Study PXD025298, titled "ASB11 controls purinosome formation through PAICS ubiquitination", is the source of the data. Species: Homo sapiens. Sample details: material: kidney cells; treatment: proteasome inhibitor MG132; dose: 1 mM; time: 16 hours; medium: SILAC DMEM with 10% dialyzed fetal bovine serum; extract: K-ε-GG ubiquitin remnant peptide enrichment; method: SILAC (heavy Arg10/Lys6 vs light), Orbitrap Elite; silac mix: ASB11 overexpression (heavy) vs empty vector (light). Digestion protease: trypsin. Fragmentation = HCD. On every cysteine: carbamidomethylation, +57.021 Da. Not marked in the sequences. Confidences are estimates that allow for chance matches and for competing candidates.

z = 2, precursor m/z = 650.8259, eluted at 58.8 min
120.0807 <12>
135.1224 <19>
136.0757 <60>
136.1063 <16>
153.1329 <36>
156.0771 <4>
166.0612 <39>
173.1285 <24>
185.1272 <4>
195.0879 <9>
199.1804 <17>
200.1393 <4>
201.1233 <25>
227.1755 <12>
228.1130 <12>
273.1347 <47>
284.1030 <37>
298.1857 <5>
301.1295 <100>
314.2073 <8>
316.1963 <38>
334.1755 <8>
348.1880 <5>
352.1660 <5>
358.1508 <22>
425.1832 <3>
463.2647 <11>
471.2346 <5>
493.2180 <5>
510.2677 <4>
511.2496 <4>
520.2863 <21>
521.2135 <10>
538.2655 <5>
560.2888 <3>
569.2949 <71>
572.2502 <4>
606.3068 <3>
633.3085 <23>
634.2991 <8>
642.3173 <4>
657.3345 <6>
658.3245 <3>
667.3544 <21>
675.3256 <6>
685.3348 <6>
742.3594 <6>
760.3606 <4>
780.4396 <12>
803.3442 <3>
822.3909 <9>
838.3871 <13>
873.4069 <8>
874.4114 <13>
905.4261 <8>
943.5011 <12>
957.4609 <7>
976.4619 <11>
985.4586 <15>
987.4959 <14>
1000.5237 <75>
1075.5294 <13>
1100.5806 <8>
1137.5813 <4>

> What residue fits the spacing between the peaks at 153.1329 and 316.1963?
Peak-to-peak difference 163.0634; matches tyrosine (Y), residue mass 163.0633.

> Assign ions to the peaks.
* 120.0807 = immonium F
* 135.1224 = y(1)-H2O
* 136.0757 = immonium Y
* 136.1063 = y(1)-NH3
* 153.1329 = y(1)
* 195.0879 = int HG
* 273.1347 = a(2)
* 298.1857 = y(2)-H2O
* 301.1295 = b(2)
* 316.1963 = y(2)
* 334.1755 = int GYI
* 352.1660 = int FGF
* 358.1508 = b(3)
* 463.2647 = y(3)
* 471.2346 = int HGYI
* 493.2180 = a(4)
* 520.2863 = y(4)
* 521.2135 = b(4)
* 569.2949 = y(9)(2+)
* 606.3068 = a(5)
* 634.2991 = b(5)
* 642.3173 = prec-NH3(2+)
* 667.3544 = y(5)
* 780.4396 = y(6)
* 838.3871 = b(7)
* 943.5011 = y(7)
* 957.4609 = a(8)
* 985.4586 = b(8)
* 1000.5237 = y(8)
* 1137.5813 = y(9)

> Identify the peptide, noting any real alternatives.
- YHGYIFGFYK[+6.0201] [99%]

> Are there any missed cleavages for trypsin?
It has none.

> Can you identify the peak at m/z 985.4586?
The signal at m/z 985.4586 is annotated b(8): the first 8 residues (YHGYIFGF), charge 1+.

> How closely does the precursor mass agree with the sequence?
The expected m/z is 650.8265, making the error -0.9 ppm.